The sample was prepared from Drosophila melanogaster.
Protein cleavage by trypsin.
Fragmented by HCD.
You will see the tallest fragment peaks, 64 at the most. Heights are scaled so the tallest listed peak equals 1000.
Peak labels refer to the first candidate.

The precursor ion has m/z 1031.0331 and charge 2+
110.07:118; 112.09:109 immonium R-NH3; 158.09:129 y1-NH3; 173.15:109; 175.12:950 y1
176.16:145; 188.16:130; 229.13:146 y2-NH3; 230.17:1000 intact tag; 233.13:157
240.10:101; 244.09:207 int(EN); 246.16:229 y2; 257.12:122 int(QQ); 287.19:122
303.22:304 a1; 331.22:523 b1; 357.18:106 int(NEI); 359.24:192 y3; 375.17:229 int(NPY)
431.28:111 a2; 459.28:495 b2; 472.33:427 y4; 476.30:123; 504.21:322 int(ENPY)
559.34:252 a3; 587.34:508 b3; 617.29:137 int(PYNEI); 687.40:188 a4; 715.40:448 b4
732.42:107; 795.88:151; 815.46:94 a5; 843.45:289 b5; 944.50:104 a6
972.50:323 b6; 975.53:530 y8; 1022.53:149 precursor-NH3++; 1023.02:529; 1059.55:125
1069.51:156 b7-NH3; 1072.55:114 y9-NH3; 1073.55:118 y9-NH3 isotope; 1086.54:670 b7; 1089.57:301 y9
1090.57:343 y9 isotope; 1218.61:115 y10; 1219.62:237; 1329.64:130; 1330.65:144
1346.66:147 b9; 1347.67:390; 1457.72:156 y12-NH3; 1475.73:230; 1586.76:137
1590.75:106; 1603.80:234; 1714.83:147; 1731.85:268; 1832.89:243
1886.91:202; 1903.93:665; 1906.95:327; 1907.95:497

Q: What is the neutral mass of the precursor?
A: 2060.052 Da, the result of (m/z minus 1.00728) times 2.

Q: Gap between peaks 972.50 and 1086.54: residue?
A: Observed 114.04, residue mass 114.04, matched to asparagine (N).

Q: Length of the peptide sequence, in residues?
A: Its length is 15 residues.

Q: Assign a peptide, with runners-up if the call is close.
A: [TMT6plex]-TQQQQENPYNEIIAR, 99%

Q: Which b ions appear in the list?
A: b1, b2, b3, b4, b5, b6, b7 and b9.

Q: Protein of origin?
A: Large ribosomal subunit protein uL10m (mRpL10, Q9VPL3), residues 68 to 82.

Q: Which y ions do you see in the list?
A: y1, y2, y3, y4, y8, y9 and y10.

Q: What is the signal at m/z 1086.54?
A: The peak at m/z 1086.54 is the ion b7, which here means the first 7 residues (TQQQQEN), charge 1+.